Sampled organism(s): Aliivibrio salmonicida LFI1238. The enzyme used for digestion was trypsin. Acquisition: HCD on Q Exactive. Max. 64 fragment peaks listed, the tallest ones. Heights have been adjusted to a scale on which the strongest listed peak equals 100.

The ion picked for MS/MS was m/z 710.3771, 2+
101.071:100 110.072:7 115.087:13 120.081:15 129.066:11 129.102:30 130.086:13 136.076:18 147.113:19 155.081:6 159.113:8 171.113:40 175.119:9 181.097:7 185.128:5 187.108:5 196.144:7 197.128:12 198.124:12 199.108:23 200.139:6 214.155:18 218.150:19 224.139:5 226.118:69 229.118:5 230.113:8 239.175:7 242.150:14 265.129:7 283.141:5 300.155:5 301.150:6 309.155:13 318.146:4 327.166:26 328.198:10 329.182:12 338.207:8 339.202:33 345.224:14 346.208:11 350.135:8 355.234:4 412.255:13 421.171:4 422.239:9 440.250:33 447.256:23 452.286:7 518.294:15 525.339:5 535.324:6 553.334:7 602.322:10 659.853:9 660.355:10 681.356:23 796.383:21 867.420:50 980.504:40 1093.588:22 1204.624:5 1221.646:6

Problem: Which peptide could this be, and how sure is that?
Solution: TPQLLADYATQAK (almost certain)

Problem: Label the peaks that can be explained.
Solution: 101.071 is immonium Q, 129.102 is y1-H2O+, 130.086 is y1-NH3+, 136.076 is immonium Y, 147.113 is y1+, 171.113 is a2+, 181.097 is b2-H2O+, 185.128 is internal LA, 198.124 is internal PQ-CO, 199.108 is b2+, 200.139 is y2-H2O+, 214.155 is internal QL-CO, 218.150 is y2+, 226.118 is internal PQ, 230.113 is internal TQ, 242.150 is internal QL, 283.141 is internal ATQ-H2O, 300.155 is internal LAD, 301.150 is internal ATQ, 309.155 is b3-H2O+, 327.166 is b3+, 328.198 is y3-H2O+, 329.182 is y3-NH3+, 339.202 is internal PQL, 346.208 is y3+, 350.135 is internal ADY, 355.234 is internal QLL, 412.255 is a4+, 421.171 is internal ADYA, 422.239 is b4-H2O+, 440.250 is b4+, 447.256 is y4+, 452.286 is internal PQLL, 518.294 is y5+, 525.339 is a5+, 535.324 is b5-H2O+, 553.334 is b5+, 602.322 is y11-H2O++, 659.853 is y12++, 660.355 is y12++ isotope, 681.356 is y6+, 796.383 is y7+, 867.420 is y8+, 980.504 is y9+, 1093.588 is y10+, 1204.624 is y11-NH3+, 1221.646 is y11+